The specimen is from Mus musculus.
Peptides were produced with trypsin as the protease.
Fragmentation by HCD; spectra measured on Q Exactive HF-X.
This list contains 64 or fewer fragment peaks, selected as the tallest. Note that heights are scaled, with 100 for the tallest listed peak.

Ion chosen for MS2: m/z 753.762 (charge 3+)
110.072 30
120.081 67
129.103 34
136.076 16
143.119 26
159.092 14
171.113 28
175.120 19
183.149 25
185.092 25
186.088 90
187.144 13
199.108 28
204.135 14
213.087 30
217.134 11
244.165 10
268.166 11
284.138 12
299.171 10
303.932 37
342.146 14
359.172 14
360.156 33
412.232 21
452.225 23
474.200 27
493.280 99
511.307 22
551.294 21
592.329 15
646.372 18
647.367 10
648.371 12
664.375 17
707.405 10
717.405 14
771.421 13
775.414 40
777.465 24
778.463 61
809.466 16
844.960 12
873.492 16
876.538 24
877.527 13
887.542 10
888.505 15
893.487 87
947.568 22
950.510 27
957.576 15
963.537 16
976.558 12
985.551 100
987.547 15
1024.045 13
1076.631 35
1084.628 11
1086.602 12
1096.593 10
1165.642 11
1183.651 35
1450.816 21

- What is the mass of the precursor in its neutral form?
  2258.264 Da, where the mass equals 3 times (m/z − 1.00728).

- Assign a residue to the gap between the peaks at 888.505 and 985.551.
  Here the gap is 97.046, a match for proline (P) with its residue mass of 97.053.

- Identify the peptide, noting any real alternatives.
    ANIPWKVPGLPTPIENMILR (confidence 99%)

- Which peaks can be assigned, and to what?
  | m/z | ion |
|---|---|
| 175.120 | y1 |
| 646.372 | y5 |
| 775.414 | y6 |
| 888.505 | y7 |
| 985.551 | y8 |
| 493.280 | y8++ |
| 1086.602 | y9 |
| 1183.651 | y10 |
| 592.329 | y10++ |
| 1450.816 | y13 |
| 186.088 | b2 |
| 299.171 | b3 |
| 809.466 | b7 |
| 963.537 | b9 |
| 1076.631 | b10 |
| 1165.642 | y10-H2O |
| 268.166 | int PGL |
| 359.172 | int NMI |
| 412.232 | int PWK |
| 511.307 | int PWKV |
| 159.092 | imm W |

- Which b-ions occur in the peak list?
  b2, b3, b7, b9 and b10.